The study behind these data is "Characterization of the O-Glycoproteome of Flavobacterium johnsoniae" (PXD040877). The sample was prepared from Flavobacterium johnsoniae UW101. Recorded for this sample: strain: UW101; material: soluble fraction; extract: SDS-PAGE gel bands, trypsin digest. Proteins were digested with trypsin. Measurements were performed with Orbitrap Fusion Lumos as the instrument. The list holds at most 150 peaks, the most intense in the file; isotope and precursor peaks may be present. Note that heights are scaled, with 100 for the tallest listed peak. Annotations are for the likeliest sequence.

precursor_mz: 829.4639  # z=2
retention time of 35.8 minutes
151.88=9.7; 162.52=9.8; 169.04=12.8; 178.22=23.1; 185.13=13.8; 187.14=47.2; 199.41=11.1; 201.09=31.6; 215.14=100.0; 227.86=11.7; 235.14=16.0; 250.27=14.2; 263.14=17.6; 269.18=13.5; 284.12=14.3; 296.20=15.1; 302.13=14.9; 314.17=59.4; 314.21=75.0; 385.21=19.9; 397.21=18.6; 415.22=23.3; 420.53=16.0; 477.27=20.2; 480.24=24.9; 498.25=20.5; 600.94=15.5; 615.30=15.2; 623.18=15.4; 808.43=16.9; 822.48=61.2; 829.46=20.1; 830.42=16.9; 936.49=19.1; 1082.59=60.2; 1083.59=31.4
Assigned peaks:
822.48 y7
1082.59 y9 +PY
215.14 b2 +TL
314.21 b3 +V
477.27 b4 +Y
296.20 b3-H2O
187.14 a2
829.46 precursor++
235.14 internal VY-CO
263.14 internal VY
1083.59 y9 13C
Assignment: TLVYVPYPLSHLQK [high]
Precursor mass error: -6.4 ppm; Bonds covered: 5 of 13; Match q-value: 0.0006; Organism: Flavobacterium johnsoniae; Neutral mass: 1656.913 Da